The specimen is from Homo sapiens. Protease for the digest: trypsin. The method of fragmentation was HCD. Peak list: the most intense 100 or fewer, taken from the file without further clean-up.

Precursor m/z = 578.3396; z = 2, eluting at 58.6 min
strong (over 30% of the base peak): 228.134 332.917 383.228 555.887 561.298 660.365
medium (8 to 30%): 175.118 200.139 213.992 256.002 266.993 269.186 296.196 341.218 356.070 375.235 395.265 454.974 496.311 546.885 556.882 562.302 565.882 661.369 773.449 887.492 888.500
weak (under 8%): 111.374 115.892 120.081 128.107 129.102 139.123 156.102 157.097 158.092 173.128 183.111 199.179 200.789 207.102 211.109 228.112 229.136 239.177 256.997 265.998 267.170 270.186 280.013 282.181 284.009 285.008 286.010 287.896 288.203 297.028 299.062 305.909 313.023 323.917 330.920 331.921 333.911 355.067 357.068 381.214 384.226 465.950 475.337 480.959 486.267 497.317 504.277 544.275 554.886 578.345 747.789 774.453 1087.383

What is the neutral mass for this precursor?
The calculation (m/z − 1.00728) × 2 returns 1154.665 Da.

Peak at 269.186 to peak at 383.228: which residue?
The match is asparagine (N): gap 114.042, residue mass 114.043.

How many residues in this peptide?
10 amino acid residues.

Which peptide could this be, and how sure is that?
(+42.01)-LINLVGESLR, probability 0.99

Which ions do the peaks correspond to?
y1 at 175.12, y2 at 288.20, y3 at 375.24, y4 at 504.28, y5 at 561.30, y6 at 660.37, y7 at 773.45, y8 at 887.49, b1 at 156.10, b2 at 269.19, b3 at 383.23, b4 at 496.31, y1-NH3 at 158.09, y4-H2O at 486.27, y5-NH3 at 544.28, a1 at 128.11, int VG-CO at 129.10, int VG at 157.10, int IN-CO at 200.14, int IN at 228.13, int INL at 341.22, int NLVG at 384.23, int IN isotope at 229.14, b4 isotope at 497.32, y5 isotope at 562.30, y6 isotope at 661.37, y7 isotope at 774.45, y8 isotope at 888.50

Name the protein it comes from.
Large proline-rich protein BAG6 (BAG6, P46379), residues 322 to 331.